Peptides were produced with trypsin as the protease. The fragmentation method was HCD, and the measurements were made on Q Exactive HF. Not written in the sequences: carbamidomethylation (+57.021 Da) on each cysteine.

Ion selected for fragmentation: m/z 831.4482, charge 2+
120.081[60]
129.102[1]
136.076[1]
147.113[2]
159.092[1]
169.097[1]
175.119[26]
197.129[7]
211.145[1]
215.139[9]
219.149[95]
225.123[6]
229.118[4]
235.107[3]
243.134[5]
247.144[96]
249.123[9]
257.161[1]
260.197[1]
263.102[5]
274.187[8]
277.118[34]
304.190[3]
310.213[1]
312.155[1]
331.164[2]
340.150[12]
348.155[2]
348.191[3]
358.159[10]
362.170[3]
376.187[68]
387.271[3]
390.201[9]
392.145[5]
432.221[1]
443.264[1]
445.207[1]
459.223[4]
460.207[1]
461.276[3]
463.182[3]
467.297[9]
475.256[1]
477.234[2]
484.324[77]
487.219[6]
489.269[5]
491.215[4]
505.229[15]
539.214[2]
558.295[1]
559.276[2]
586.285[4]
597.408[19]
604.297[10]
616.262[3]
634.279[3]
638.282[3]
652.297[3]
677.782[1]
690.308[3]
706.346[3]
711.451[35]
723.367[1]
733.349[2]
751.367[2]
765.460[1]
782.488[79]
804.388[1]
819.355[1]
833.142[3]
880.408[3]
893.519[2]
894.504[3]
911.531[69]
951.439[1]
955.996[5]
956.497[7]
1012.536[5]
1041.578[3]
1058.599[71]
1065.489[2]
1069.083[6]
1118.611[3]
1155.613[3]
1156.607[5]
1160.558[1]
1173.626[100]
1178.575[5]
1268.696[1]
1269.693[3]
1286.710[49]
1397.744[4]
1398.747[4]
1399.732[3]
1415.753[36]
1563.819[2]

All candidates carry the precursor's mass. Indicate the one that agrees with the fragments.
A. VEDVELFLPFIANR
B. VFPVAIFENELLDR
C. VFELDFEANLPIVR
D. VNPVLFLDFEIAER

Candidate C.

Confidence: 99%
Assignments: 175.119 -> y1+, 274.187 -> y2+, 387.271 -> y3+, 484.324 -> y4+, 597.408 -> y5+, 711.451 -> y6+, 782.488 -> y7+, 911.531 -> y8+, 1058.599 -> y9+, 1173.626 -> y10+, 1286.710 -> y11+, 1415.753 -> y12+, 247.144 -> b2+, 376.187 -> b3+, 489.269 -> b4+, 604.297 -> b5+, 751.367 -> b6+, 880.408 -> b7+, 951.439 -> b8+, 1065.489 -> b9+, 1178.575 -> b10+, 257.161 -> y2-NH3+, 467.297 -> y4-NH3+, 765.460 -> y7-NH3+, 893.519 -> y8-H2O+, 894.504 -> y8-NH3+, 1041.578 -> y9-NH3+, 1155.613 -> y10-H2O+, 1156.607 -> y10-NH3+, 1268.696 -> y11-H2O+, 1269.693 -> y11-NH3+, 1397.744 -> y12-H2O+, 586.285 -> b5-H2O+, 733.349 -> b6-H2O+, 1160.558 -> b10-H2O+, 219.149 -> a2+, 348.191 -> a3+, 461.276 -> a4+, 723.367 -> a6+, 211.145 -> internal-LP, 215.139 -> internal-EL-CO, 225.123 -> internal-EL-H2O, 229.118 -> internal-LD, 235.107 -> internal-DF-CO, 243.134 -> internal-EL, 249.123 -> internal-FE-CO, 263.102 -> internal-DF, 277.118 -> internal-FE, 310.213 -> internal-PIV, 340.150 -> internal-ELD-H2O, 348.155 -> internal-FEA, 358.159 -> internal-ELD, 390.201 -> internal-FEL, 392.145 -> internal-DFE, 463.182 -> internal-DFEA, 505.229 -> internal-FELD, 120.081 -> imm(F), 1398.747 -> y12-H2O+ iso1